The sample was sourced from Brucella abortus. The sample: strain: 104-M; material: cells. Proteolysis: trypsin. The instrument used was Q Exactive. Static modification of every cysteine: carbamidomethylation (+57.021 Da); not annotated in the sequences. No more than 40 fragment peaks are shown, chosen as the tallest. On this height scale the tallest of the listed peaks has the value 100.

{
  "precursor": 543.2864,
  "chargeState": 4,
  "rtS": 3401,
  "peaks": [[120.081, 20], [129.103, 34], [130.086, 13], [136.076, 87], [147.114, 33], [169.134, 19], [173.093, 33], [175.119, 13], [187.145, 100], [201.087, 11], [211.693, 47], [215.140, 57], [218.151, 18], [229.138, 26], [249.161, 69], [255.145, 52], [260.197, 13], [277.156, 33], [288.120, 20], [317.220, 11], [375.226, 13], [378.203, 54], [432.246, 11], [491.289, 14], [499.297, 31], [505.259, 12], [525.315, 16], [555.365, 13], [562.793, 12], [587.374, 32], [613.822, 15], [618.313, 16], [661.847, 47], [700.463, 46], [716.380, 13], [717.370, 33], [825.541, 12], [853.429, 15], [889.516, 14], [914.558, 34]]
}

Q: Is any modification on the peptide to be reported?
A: No modifications to list.

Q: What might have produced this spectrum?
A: {"TLYILDEPTTGLHFHDVAK": "99%"}

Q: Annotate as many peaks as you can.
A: 120.081 is Imm-F, 129.103 is y1-H2O, 130.086 is y1-NH3, 136.076 is Imm-Y, 147.114 is y1, 187.145 is a2, 215.140 is b2, 218.151 is y2, 249.161 is internal LY-CO, 277.156 is internal LY, 317.220 is y3, 378.203 is b3, 432.246 is y4, 491.289 is b4, 562.793 is y10^2+, 661.847 is y12^2+, 716.380 is y6, 717.370 is y13-H2O^2+, 853.429 is y7

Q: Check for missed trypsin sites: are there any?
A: It has none.

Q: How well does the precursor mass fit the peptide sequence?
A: Theoretical m/z 543.2849; mass error +2.7 ppm.

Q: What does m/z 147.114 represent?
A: The peak at m/z 147.114 belongs to y1, i.e. the last residue (K), charge 1+.